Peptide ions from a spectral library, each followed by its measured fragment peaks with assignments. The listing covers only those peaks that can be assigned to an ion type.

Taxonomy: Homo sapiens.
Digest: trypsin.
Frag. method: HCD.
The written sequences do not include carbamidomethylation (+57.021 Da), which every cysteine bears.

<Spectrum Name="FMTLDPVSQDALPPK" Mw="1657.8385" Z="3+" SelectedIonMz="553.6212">
<mz>120.081 129.103 130.086 147.113 226.155 244.166 251.122 279.118 323.207 330.167 331.124 341.219 375.710 380.163 454.302 526.297 527.244 590.264 608.273 640.368 705.329 768.430 855.456</mz>
<intensity>57 18 5 9 5 21 15 8 4 9 5 100 5 6 6 5 5 12 13 14 8 8 26</intensity>
<ion>"F immonium" "y1-H2O" "y1-NH3" "y1" "y2-H2O" "y2" "a2" "b2" "y3-H2O" "internal TLD" "internal SQD" "y3" "y7-H2O(2+)" "b3" "y4" "y10(2+)" "internal PVSQD" "b5-H2O" "b5" "y6" "b6" "y7" "y8"</ion>
</Spectrum>
Reliability: 0.99

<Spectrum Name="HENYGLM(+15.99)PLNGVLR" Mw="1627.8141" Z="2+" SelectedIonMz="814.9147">
<mz>110.072 136.076 175.119 183.150 211.144 239.114 249.099 267.109 271.178 288.203 353.155 363.141 364.129 381.151 444.295 516.220 544.215 558.336 601.236 696.304 751.447 768.474 782.916 805.903 806.405 851.512 861.354 915.509 1021.616 1028.588 1071.502 1085.617 1184.680 1248.679 1249.679 1298.720 1362.723 1427.765 1491.762 1492.773</mz>
<intensity>77 6 15 2 1 24 19 84 2 5 2 24 5 17 6 11 17 6 8 2 2 59 100 14 24 17 17 12 24 2 2 17 17 9 9 38 28 15 8 9</intensity>
<ion>"H immonium" "Y immonium" "y1" "internal PL-CO" "internal PL" "a2" "b2-H2O" "b2" "y2-NH3" "y2" "a3" "b3-H2O" "b3-NH3" "b3" "y4" "a4" "b4" "y5" "b5" "b6-H2O" "y7-NH3" "y7" "parent-CH4SO(2+)" "parent-H2O(2+)" "parent-NH3(2+)" "y8-CH4SO" "b7" "y8" "y10-CH4SO" "y9" "b9" "y10" "y11-CH4SO" "y11" "y11+i" "y12-CH4SO" "y12" "y13-CH4SO" "y13" "y13+i"</ion>
</Spectrum>
Reliability: 0.99